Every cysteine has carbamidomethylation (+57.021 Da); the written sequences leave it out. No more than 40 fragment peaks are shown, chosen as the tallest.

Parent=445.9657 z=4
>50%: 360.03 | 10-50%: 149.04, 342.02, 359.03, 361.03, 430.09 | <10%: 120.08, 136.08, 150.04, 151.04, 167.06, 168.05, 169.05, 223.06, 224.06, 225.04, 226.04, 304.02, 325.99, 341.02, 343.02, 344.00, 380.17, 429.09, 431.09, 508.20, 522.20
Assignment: no peptide assigned
Precursor neutral mass: 1779.834 Da

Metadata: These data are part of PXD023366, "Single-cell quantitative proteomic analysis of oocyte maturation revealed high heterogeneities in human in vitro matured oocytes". Sampled organism(s): Homo sapiens. Recorded for this sample: material: oocyte (single cell); time: metaphase II; treatment: in vitro maturation. Proteins were proteolysed with trypsin. Instrument = Q Exactive HF; fragmentation = HCD.